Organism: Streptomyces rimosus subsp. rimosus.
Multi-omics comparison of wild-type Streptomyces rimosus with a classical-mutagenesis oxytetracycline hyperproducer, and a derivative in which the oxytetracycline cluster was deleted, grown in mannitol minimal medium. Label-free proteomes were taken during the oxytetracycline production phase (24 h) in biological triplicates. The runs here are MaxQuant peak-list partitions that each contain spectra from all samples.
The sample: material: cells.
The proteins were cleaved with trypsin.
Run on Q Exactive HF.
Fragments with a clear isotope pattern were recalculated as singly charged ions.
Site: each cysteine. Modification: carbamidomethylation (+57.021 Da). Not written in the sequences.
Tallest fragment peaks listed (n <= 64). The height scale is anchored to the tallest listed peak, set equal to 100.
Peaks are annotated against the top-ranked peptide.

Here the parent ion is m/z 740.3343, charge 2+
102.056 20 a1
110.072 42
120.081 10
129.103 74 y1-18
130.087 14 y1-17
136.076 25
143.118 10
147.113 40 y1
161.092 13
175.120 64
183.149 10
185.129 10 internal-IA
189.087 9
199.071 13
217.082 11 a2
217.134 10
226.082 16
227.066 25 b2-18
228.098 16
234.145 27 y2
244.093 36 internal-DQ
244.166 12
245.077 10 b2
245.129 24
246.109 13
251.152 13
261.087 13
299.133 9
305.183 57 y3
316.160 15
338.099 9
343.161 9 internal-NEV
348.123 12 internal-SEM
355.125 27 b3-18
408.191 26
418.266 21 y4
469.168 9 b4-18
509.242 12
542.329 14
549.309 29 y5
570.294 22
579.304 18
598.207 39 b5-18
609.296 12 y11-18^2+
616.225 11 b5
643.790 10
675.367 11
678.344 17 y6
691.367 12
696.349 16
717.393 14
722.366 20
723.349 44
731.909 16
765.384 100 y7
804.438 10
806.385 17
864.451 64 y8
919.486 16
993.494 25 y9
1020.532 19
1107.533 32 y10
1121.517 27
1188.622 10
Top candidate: EDQNEVSEMIASK
Assignment confidence: 99%
Chemical formula: C59H98N16O26S
Monoisotopic mass: 1478.6559 Da
Mass error: -1.2 ppm
Protein match: Glycine betaine/carnitine transport binding protein GbuC (gbuC, A0ABY3Z0F1)
Residues the ladder does not order: E1-D2